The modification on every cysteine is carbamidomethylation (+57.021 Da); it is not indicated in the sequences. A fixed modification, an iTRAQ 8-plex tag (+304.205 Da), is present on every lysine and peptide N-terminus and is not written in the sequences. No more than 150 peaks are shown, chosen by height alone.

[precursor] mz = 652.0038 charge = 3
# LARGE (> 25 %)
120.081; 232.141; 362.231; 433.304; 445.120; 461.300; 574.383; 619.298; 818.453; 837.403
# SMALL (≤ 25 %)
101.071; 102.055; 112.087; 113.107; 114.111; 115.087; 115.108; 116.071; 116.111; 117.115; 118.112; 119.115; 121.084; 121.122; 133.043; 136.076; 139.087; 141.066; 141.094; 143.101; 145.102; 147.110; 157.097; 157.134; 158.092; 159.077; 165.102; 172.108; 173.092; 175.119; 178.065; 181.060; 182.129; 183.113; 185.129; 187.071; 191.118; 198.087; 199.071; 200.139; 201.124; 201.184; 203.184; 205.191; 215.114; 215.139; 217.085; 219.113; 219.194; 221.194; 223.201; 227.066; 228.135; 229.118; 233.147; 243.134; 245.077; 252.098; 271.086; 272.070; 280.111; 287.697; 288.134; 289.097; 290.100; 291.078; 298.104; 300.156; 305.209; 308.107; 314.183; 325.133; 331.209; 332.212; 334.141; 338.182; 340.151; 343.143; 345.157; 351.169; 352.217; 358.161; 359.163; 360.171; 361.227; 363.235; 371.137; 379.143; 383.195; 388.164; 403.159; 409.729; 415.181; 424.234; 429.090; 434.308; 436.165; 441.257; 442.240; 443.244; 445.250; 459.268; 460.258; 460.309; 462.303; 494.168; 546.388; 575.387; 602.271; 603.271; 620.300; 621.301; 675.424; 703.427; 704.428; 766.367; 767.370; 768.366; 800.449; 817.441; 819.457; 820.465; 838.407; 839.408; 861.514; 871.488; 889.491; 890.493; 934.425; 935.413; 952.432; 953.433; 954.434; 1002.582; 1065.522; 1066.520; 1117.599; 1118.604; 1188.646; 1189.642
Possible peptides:
- GVLEDALDAFCQVGR (99%)
Calculated monoisotopic mass: 1952.9933 Da; Precursor mass error: -1.9 ppm; Backbone bonds with an ion: 14 of 14; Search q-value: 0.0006; Protein match: Solute carrier family 35 member F6 (Slc35f6, Q5RKH7)
Ions assigned: 461.300 b(2); 818.453 b(5); 362.231 b(1); 574.383 b(3); 433.304 a(2); 619.298 y(5); 837.403 y(7); 232.141 y(2); 889.491 b(6); 819.457 b(5) isotope; 952.432 y(8); 766.367 y(6); 289.097 int. CQ; 175.119 y(1); 703.427 b(4); 462.303 b(2) isotope; 459.268 y(4); 838.407 y(7) isotope; 953.433 y(8) isotope; 331.209 y(3); 115.108 reporter ion; 121.122 reporter ion; 358.161 int. LED; 133.043 imm(C(cam)); 114.111 reporter ion; 116.111 reporter ion; 575.387 b(3) isotope; 119.115 reporter ion; 118.112 reporter ion; 890.493 b(6) isotope; 227.066 int. ED-H2O; 767.370 y(6) isotope; 245.077 int. ED; 117.115 reporter ion; 102.055 imm(E); 159.077 int. DA-CO; 308.107 int. FC; 620.300 y(5) isotope; 229.118 int. LD; 243.134 int. LE; 187.071 int. DA; 158.092 y(1)-NH3; 113.107 reporter ion; 215.114 y(2)-NH3; 442.240 y(4)-NH3; 191.118 int. AF-CO; 388.164 int. CQV; 300.156 int. DAL; 546.388 a(3); 434.308 a(2) isotope; 436.165 int. FCQ; 704.428 b(4) isotope; 363.235 b(1) isotope; 1117.599 b(8); 602.271 y(5)-NH3; 334.141 int. DAF; 157.134 int. AL-CO; 101.071 imm(Q); 305.209 intact tag; 215.139 int. LE-CO; 112.087 imm(R-NH3); 839.408 y(7) 2nd isotope; 1065.522 y(9); 200.139 int. QV-CO; 954.434 y(8) 2nd isotope; 314.183 y(3)-NH3; 201.124 int. LD-CO; 1118.604 b(8) isotope; 290.100 int. CQ isotope; 820.465 b(5) 2nd isotope; 800.449 b(5)-H2O; 219.113 int. AF; 1188.646 b(9); 185.129 int. AL; 228.135 int. QV; 379.143 int. AFC; 621.301 y(5) 2nd isotope; 340.151 int. LED-H2O; 768.366 y(6) 2nd isotope; 157.097 int. VG; 441.257 y(4)-H2O; 1002.582 b(7); 935.413 y(8)-NH3; 494.168 int. DAFC; 603.271 y(5)-NH3 isotope; 1066.520 y(9) isotope; 332.212 y(3) isotope; 415.181 int. DALD; 280.111 int. FC-CO; 443.244 y(4)-NH3 isotope; 871.488 b(6)-H2O; 217.085 int. ED-CO; 233.147 y(2) isotope; 1189.642 b(9) isotope; 934.425 y(8)-H2O; 359.163 int. LED isotope

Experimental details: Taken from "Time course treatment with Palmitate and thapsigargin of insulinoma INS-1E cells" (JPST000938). Organism(s): Rattus rattus. Conditions of this sample: material: INS-1E insulinoma cells; strain: INS-1E. Proteins were subjected to digestion with trypsin. MS2 spectra: HCD, acquired on LTQ Orbitrap Velos.